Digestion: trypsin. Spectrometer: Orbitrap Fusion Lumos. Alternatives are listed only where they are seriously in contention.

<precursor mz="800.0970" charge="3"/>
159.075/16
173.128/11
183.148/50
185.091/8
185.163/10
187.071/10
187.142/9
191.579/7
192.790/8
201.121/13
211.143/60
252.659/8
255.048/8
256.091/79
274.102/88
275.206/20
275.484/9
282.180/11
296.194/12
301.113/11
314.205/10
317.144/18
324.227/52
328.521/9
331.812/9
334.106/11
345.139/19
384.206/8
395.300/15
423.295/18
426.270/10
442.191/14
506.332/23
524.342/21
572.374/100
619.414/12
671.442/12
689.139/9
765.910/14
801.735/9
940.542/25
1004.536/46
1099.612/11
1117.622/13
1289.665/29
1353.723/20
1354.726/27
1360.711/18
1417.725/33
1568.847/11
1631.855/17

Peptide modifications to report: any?
Yes, this peptide has oxidation on M18.

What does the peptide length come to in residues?
Residues: 24.

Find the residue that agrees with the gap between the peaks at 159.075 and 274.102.
The separation is 115.027, consistent with aspartate (D) at residue mass 115.027.

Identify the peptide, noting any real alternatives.
#1 ASDAPIIVTIGAGDIGEM(ox)VPSIKK | 0.99

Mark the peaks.
572.374 y5, 274.102 b3, 256.091 b3-H2O, 211.143 int PI, 324.227 int PII, 183.148 int PI-CO, 1004.536 y9, 1417.725 y14, 1289.665 y12, 1354.726 y14-CH4SO+i, 940.542 y9-CH4SO, 524.342 int PIIVT, 1353.723 y14-CH4SO, 275.206 y2, 345.139 b4, 1360.711 y13, 317.144 a4, 423.295 int PIIV, 1631.855 y16, 159.075 b2, 442.191 b5, 765.910 y15^2, 201.121 int VT, 1117.622 y10, 671.442 y6, 296.194 int IVT-H2O, 301.113 int GAGD, 282.180 int API, 173.128 int VT-CO, 1099.612 y10-H2O, 334.106 int GEM(ox), 187.071 int DA, 426.270 int PSIK, 314.205 int IVT, 185.091 int PS

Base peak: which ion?
m/z 572.374 is y5: the last 5 residues (PSIKK), charge 1+.